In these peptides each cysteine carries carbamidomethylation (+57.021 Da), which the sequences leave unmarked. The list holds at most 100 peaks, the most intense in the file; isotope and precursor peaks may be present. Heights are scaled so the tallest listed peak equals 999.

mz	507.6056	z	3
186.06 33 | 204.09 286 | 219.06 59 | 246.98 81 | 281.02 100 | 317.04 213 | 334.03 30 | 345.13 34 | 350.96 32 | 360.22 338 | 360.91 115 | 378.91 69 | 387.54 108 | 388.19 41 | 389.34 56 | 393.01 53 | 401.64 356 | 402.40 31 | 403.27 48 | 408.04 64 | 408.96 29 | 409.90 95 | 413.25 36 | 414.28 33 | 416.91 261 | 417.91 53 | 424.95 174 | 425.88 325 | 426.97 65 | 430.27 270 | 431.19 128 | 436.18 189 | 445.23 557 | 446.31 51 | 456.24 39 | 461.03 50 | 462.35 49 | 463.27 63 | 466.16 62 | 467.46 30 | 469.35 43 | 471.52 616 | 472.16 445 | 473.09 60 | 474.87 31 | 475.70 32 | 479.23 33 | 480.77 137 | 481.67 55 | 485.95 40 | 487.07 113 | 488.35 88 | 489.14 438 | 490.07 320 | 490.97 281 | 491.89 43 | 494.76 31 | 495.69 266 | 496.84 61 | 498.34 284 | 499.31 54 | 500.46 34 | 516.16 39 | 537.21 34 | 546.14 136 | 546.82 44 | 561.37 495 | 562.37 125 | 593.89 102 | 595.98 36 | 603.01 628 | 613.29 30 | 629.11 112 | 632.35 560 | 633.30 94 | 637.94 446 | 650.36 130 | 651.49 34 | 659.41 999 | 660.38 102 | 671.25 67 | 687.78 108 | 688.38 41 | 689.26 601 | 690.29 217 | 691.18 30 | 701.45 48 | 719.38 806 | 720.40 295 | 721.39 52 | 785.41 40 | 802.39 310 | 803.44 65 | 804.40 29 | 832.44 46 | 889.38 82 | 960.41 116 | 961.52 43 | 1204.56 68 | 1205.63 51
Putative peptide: VFSPEEISAMILGK
Confidence in the match: 99%
Mods: none
Chemical formula: C69H113N15O21S
Calculated mass: 1519.7956 Da
Error: -0.4 ppm
Bond coverage: 9 of 13
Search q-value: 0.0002
Measured neutral mass: 1519.795 Da
Fragment annotation: 204.09 = y2 | 430.27 = y4 | 561.37 = y5 | 632.35 = y6 | 719.38 = y7 | 360.22 = y7++ | 832.44 = y8 | 416.91 = y8++ | 637.94 = y12++ | 246.98 = b2 | 689.26 = b6 | 802.39 = b7 | 401.64 = b7++ | 889.38 = b8 | 445.23 = b8++ | 960.41 = b9 | 480.77 = b9++ | 1204.56 = b11 | 603.01 = b11++ | 659.41 = b12++ | 687.78 = b13++ | 186.06 = y2-H2O | 671.25 = b6-H2O | 436.18 = b8-H2O++ | 593.89 = b11-H2O++ | 650.36 = b12-H2O++ | 219.06 = a2 | 546.14 = b10++ or y10++ | 562.37 = y5 iso1 | 633.30 = y6 iso1 | 690.29 = b6 iso1 | 720.40 = y7 iso1 | 803.44 = b7 iso1 | 1205.63 = b11 iso1

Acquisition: Proteins were subjected to digestion with trypsin. These are CID spectra. MS2 resolution: low (0.5 m/z tolerance).